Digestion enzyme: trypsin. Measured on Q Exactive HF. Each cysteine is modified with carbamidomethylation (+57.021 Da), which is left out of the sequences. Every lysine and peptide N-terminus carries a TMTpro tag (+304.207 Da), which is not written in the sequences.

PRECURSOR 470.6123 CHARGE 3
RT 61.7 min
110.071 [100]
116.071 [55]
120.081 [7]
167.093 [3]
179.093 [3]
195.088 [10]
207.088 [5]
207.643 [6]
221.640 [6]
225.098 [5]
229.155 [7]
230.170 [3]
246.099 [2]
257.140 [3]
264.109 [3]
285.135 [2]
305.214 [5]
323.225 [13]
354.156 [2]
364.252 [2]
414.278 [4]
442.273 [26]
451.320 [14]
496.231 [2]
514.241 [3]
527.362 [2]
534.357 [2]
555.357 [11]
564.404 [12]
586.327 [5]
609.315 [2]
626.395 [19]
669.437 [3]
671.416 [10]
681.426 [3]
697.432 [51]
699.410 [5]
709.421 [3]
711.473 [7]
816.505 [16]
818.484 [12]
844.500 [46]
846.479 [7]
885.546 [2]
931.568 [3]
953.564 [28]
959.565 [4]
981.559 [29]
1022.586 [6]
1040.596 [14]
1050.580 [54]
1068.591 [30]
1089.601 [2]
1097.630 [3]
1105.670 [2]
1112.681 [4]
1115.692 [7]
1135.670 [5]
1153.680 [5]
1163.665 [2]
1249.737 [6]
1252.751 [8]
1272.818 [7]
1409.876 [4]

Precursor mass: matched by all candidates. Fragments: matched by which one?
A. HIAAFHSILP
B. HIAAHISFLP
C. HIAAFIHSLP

Option A: HIAAFHSILP.

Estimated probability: 99%
Peaks accounted for: 110.07 = imm(H) | 116.07 = y1 | 120.08 = imm(F) | 207.09 = HS-H2O internal | 221.64 = b1++ | 225.10 = HS internal | 229.16 = y2 | 257.14 = FH-CO internal | 285.14 = FH internal | 305.21 = intact tag | 414.28 = a1 | 442.27 = b1 | 527.36 = a2 | 555.36 = b2 | 626.40 = b3 | 669.44 = a4 | 697.43 = b4 | 816.51 = a5 | 844.50 = b5 | 953.56 = a6 | 981.56 = b6 | 1040.60 = a7 | 1050.58 = b7-H2O | 1068.59 = b7 | 1163.67 = b8-H2O